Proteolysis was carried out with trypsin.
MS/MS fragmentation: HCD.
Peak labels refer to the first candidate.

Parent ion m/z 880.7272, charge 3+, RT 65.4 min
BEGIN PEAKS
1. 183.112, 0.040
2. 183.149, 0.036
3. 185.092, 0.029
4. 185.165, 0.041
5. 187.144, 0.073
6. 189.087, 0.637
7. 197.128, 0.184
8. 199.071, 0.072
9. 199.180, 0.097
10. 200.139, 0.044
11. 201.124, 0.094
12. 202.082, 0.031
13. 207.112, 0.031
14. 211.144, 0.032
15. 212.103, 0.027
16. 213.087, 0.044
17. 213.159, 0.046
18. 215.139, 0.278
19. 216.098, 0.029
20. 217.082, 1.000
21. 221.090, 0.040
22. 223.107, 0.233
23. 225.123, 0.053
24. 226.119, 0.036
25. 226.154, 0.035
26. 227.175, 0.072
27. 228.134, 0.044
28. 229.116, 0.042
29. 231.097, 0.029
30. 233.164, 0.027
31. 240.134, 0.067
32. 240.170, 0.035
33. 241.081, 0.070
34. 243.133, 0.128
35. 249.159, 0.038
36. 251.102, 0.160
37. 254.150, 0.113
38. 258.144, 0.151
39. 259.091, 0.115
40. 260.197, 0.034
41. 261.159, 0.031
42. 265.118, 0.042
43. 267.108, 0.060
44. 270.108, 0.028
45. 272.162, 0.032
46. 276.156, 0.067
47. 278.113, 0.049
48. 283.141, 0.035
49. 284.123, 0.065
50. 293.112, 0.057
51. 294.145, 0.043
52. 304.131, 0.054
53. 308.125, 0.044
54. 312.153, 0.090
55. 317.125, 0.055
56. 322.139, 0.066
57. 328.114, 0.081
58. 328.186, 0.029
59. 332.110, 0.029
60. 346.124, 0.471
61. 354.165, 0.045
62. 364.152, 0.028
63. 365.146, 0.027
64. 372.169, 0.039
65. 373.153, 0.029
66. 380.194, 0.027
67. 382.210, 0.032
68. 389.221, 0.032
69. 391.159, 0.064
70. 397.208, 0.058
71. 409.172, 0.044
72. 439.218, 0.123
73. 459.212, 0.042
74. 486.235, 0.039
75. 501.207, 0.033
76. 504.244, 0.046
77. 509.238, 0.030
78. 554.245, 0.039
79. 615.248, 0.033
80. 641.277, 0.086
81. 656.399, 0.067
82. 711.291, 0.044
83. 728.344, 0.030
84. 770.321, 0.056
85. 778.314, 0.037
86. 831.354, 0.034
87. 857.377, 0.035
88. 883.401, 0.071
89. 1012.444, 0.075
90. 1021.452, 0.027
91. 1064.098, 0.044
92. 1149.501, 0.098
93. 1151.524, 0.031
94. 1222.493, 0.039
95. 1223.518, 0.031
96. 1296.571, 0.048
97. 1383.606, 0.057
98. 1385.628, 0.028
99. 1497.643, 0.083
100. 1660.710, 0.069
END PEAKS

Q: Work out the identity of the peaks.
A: 276.16 y2 | 439.22 y3 | 554.25 y4 | 641.28 y5 | 770.32 y6 | 883.40 y7 | 1012.44 y8 | 1149.50 y9 | 1296.57 y10 | 1383.61 y11 | 1497.64 y12 | 1660.71 y13 | 217.08 b2 | 346.12 b3 | 459.21 b4 | 258.14 y2-H2O | 199.07 b2-H2O | 328.11 b3-H2O | 189.09 a2 | 183.11 int. IS-H2O | 187.14 int. TL-CO | 197.13 int. TL-H2O | 201.12 int. IS | 202.08 int. NS | 215.14 int. TL | 221.09 int. YG | 223.11 int. SY-CO | 225.12 int. EI-H2O | 231.10 int. EE-CO | 241.08 int. EE-H2O | 243.13 int. EI | 251.10 int. SY | 254.15 int. GTL-H2O | 259.09 int. EE | 265.12 int. YE-CO | 267.11 int. HE | 272.16 int. GTL | 278.11 int. YN | 293.11 int. YE | 304.13 int. YGT-H2O | 308.13 int. SYG | 322.14 int. YGT | 332.11 int. ESD | 365.15 int. YNS | 372.17 int. SFH | 380.19 int. HEL | 409.17 int. SYGT | 501.21 int. SFHE | 509.24 int. HELE

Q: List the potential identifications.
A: {"SEEISYGTLYNSFHELESDYEK": 0.99}

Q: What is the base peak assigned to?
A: m/z 217.082 represents b2, namely the first 2 residues (SE), charge 1+.

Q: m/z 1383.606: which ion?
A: m/z 1383.606, ion y11, the last 11 residues (SFHELESDYEK), charge 1+.

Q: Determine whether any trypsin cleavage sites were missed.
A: There are none.

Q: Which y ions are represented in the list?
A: y2, y3, y4, y5, y6, y7, y8, y9, y10, y11, y12 and y13.